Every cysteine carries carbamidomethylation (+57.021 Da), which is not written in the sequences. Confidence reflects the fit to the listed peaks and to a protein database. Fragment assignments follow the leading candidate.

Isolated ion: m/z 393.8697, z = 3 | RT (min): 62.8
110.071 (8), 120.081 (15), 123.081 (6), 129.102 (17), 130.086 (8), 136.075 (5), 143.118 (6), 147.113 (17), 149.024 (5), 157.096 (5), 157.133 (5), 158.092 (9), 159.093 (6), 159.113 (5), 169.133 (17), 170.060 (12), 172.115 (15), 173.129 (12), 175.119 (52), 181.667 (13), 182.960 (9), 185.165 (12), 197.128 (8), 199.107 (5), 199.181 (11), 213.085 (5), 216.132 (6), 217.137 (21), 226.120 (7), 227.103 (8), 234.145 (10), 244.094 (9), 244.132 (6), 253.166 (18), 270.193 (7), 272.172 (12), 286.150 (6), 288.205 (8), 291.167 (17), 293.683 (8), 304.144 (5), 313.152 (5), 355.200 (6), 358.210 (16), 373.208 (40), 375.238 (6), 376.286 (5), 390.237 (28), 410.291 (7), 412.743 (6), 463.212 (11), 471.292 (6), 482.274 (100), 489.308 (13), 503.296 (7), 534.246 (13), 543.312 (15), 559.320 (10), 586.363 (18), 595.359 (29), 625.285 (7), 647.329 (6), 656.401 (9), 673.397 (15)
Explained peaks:
175.119: y1
120.081: imm(F)
534.246: y4
463.212: y3
158.092: y1-NH3
226.120: b3-H2O
286.150: y2-NH3
647.329: y5
216.132: a3
244.132: b3
Hits: {"TAAAFALACQR": "confident"}
PTMs: only the fixed ones
Chemical formula: C50H82N16O15S
Theoretical neutral mass: 1178.5866 Da
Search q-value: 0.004
Protein's organism: Mycobacterium tuberculosis
Order taken from the database: T1-A3, A4-A6, C9-Q10
Further peaks fit a co-eluting peptide: LRPDIPVVGSK/3 at m/z 394.24, with y1 147.113, y2 234.145, b2 270.193, y3 291.167, y4 390.237, b4 482.274, b5 595.359

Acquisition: The sample is from Mycobacterium tuberculosis H37Rv. The digesting enzyme was trypsin. MS used: Orbitrap Eclipse.